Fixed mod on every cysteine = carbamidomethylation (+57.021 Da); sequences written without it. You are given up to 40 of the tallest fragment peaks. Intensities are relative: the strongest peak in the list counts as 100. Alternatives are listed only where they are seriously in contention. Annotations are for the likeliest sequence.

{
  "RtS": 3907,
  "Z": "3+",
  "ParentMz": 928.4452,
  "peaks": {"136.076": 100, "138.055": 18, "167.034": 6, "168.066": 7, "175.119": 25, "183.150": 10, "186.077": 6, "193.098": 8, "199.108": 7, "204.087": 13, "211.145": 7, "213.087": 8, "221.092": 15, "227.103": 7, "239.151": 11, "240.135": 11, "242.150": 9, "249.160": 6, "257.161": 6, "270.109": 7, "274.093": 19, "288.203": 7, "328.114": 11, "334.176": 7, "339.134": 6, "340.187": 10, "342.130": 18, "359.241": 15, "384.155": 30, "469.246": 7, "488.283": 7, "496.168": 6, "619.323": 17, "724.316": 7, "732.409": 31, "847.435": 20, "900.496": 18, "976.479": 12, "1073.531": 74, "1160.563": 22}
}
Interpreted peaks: imm(Y) = 136.08, y1+ = 175.12, internal-PL-CO = 183.15, a2+ = 193.10, internal-PE-CO = 199.11, internal-PL = 211.15, internal-PD = 213.09, b2+ = 221.09, internal-PE = 227.10, internal-LQ = 242.15, internal-QK = 257.16, internal-GPD = 270.11, y2+ = 288.20, internal-PDD = 328.11, internal-GYL = 334.18, internal-PLE = 340.19, internal-PED = 342.13, y3+ = 359.24, b3+ = 384.16, y4+ = 488.28, y5+ = 619.32, y6+ = 732.41, y7+ = 847.44, y8+ = 976.48, y9+ = 1073.53, y10+ = 1160.56
Peptide candidates: {"YGYLQKPLEGPDDFSPEDIMEALR": "near certain"}
Elemental formula: C125H187N29O41S | Mass error: -0.8 ppm | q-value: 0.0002 | Precursor neutral mass: 2782.314 Da | Order not shown by the fragments: Y1-G2, L4-F14

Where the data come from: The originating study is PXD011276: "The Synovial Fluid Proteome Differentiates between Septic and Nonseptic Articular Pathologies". The analysed material came from Equus caballus. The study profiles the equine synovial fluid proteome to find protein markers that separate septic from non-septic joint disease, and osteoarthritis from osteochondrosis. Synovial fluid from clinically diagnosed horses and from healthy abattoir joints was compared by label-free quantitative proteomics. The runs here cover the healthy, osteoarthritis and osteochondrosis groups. Experimental condition: material: synovial fluid; health: osteochondrosis; extract: ProteoMiner low-abundance protein enrichment, on-bead tryptic digest. Cleaved with trypsin. Tandem mass spectra were obtained on Q Exactive.